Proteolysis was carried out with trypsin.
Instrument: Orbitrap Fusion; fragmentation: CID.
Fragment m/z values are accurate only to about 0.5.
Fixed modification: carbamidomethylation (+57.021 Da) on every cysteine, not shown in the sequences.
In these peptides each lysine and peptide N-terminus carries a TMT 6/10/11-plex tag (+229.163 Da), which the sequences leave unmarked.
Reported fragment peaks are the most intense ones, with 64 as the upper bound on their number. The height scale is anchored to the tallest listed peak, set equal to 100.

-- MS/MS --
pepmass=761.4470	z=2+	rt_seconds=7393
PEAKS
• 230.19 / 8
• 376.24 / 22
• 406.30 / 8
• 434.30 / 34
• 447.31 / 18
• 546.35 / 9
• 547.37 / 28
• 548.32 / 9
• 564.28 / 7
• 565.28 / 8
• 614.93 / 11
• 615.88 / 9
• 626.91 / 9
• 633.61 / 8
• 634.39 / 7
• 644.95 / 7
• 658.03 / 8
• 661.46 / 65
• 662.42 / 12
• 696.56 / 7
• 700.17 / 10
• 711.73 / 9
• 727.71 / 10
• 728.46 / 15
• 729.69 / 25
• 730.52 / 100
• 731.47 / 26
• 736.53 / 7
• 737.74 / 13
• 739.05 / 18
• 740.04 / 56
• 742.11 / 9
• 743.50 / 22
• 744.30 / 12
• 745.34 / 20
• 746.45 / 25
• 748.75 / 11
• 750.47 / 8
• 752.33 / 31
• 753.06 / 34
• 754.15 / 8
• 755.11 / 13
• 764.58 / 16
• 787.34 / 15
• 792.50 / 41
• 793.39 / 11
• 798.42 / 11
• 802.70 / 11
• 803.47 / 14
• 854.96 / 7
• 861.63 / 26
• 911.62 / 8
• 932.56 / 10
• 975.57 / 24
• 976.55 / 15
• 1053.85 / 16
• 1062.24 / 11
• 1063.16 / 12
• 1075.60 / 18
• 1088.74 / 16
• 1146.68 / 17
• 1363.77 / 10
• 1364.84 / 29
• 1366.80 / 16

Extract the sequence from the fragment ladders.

The precursor at m/z 761.4470, charge 2+, has a neutral mass of 1520.879 Da.

y series (read from the C-terminus; start 19.018, water plus a proton):
y1 376.24: +357.22 = K(+229.16)
y2 447.31: +71.07 = A
y3 546.35: +99.04 = V
y4 633.61: +87.26 = S
y5 730.52: +96.91 = P
y6 861.63: +131.11 = M
y7 975.57: +113.94 = N
y8 1088.74: +113.17 = L/I
From: last y ion; to: whole peptide (MH+); difference: 433.15 = possibly F + G, or G + M(+15.99), after taking off the terminal +229.16 (order not shown)

We read the b series from the N-terminus, starting from a proton (1.007):
b2 434.30: +433.29 = possibly F + G, or G + M(+15.99), after taking off the terminal +229.16 (order not shown)
b3 547.37: +113.07 = L/I
b4 661.46: +114.09 = N
b5 792.50: +131.04 = M
b 1075.60: +283.10 = possibly P + W (order not shown)
b 1146.68: +71.08 = A
Last b -> MH+ - H2O (whole peptide): 357.20 = K(+229.16)

Sequence with mass gaps: {433.29}LNMPSVAK. Any L could be I.

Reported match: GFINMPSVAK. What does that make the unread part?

- (+229.16)-GF: calculated 433.253, observed 433.29
Calculated mass 1520.879 Da; observed 1520.879 Da.

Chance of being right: 0.99
Peak identities:
y(1): 376.24
a(2): 406.30
b(2): 434.30
y(2): 447.31
y(3): 546.35
b(3): 547.37
b(3) M+1: 548.32
y(4): 633.61
b(4): 661.46
b(4) M+1: 662.42
y(5): 730.52
y(5) M+1: 731.47
precursor-H2O++: 752.33
b(5): 792.50
b(5) M+1: 793.39
y(6): 861.63
y(7): 975.57
b(8): 1075.60
y(8): 1088.74
b(9): 1146.68